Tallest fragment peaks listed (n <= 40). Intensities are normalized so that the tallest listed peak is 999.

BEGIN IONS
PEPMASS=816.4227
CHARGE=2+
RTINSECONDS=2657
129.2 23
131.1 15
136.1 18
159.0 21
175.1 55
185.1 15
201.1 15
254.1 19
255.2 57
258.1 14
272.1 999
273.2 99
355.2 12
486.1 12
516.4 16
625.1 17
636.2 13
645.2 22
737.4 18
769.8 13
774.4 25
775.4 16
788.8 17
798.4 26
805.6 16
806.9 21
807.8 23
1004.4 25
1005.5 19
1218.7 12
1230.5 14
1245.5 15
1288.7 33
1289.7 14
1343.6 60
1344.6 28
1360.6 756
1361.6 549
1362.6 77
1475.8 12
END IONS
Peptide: RFVLEETEQLDPR
Confidence: 0.99
Formula: C71H114N20O24; Calculated mass: 1630.8315 Da; Mass error: -0.4 ppm; Neutral mass: 1630.831 Da
Marked peaks:
175.1 y(1)
272.1 y(2)
645.2 b(5)
774.4 b(6)
1004.4 b(8)
1360.6 b(11)
254.1 y(2)-H2O
255.2 y(2)-NH3
1343.6 b(11)-NH3
129.2 a(1)
775.4 b(6) M+1
1005.5 b(8) M+1
1344.6 b(11)-NH3 M+1
1361.6 b(11) M+1

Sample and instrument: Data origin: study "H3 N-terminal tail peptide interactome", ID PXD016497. Taxonomy: Xenopus laevis. Recorded for this sample: material: egg extract; extract: biotinylated H3.3 N-terminal tail peptide pull-down, streptavidin beads. Peptides were generated by digestion with trypsin. Instrument = Orbitrap Fusion; fragmentation = HCD. Fragment tolerance: 0.5 m/z.